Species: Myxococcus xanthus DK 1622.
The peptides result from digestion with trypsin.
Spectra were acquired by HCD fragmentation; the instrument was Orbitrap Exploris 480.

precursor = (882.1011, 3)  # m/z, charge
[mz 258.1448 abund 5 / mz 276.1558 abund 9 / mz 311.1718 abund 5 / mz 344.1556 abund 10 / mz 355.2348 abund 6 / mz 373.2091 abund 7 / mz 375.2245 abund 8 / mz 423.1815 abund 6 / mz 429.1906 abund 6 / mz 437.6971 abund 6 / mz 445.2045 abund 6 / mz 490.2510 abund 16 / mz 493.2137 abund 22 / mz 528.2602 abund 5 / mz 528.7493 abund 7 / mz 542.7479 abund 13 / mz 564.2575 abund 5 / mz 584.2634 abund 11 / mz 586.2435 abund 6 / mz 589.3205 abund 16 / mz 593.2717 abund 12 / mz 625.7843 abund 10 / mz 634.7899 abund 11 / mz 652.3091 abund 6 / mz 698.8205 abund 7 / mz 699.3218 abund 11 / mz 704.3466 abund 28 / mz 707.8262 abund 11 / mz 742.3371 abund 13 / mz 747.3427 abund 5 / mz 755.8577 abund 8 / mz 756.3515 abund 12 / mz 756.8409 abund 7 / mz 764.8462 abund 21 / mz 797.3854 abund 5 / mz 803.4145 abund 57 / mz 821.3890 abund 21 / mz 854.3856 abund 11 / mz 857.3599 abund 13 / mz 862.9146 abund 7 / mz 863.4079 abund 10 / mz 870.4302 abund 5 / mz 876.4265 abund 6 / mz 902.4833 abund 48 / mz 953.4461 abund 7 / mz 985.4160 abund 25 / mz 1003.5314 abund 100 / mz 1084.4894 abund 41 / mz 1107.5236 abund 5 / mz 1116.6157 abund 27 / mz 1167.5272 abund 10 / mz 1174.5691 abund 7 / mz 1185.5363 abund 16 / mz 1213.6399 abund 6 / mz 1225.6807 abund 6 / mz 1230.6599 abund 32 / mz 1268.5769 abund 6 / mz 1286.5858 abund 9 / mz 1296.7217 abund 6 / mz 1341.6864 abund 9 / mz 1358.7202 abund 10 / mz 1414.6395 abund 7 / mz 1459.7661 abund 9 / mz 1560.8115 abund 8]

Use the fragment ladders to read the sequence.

The precursor ion (m/z 882.1011, charge 3+) has a neutral mass of 2643.281 Da.

y ions in order from the C-terminus, measured from water plus a proton (19.018):
y2 276.1558: +257.1380 = possibly E + K, or R + T
y3 375.2245: +99.0687 = V
y4 490.2510: +115.0265 = D
y5 589.3205: +99.0695 = V
y6 704.3466: +115.0261 = D
y7 803.4145: +99.0679 = V
y8 902.4833: +99.0688 = V
y9 1003.5314: +101.0481 = T
y10 1116.6157: +113.0843 = L/I
y11 1230.6599: +114.0442 = N
y12 1358.7202: +128.0603 = Q
y13 1459.7661: +101.0459 = T
y14 1560.8115: +101.0454 = T
Interval from the last y ion to the full peptide (MH+): 1083.48 = an unresolved gap

b ladder, starting at 1.007 for a proton, read from the N-terminus:
b 423.1815: +422.1742 = an unresolved gap
b 586.2435: +163.0620 = Y
b 742.3371: +156.0936 = possibly R, or G + V
b 857.3599: +115.0228 = D
b 985.4160: +128.0561 = Q
b 1084.4894: +99.0734 = V
b 1185.5363: +101.0469 = T
b 1286.5858: +101.0495 = T
b 1414.6395: +128.0537 = Q

That gives <gap 422.1742>Y<gap 156.0936>DQVTTQNLTVVDVDV<gap 257.1380>; these steps do not settle the rest. Each L may be isoleucine.

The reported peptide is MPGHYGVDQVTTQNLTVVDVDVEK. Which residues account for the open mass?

Gap 422.1742 -> MPGH (422.174)
Gap 156.0936 -> GV (156.090)
Gap 257.1380 -> EK (257.138)
Peptide mass: 2643.285 Da (calculated).

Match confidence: 99%
Explained peaks:
276.1558 y(2)
375.2245 y(3)
490.2510 y(4)
589.3205 y(5)
704.3466 y(6)
803.4145 y(7)
902.4833 y(8)
1003.5314 y(9)
1116.6157 y(10)
1230.6599 y(11)
1358.7202 y(12)
1459.7661 y(13)
1560.8115 y(14)
423.1815 b(4)
586.2435 b(5)
742.3371 b(7)
857.3599 b(8)
985.4160 b(9)
493.2137 b(9)^2
1084.4894 b(10)
542.7479 b(10)^2
1185.5363 b(11)
593.2717 b(11)^2
1286.5858 b(12)
1414.6395 b(13)
707.8262 b(13)^2
764.8462 b(14)^2
821.3890 b(15)^2
258.1448 y(2)-18
1213.6399 y(11)-17
1341.6864 y(12)-17
1167.5272 b(11)-18
584.2634 b(11)-18^2
1268.5769 b(12)-18
634.7899 b(12)-18^2
698.8205 b(13)-18^2
862.9146 b(16)-18^2
876.4265 parent-17^3
344.1556 TQN internal
445.2045 TTQN internal
699.3218 b(13)-18^2 isotope
Apparently also in the isolation window: LQLLASAAGDIKPIPEK (2+), giving b(3) 355.2348, y(3) 373.2091, y(12) 1225.6807, y(13) 1296.7217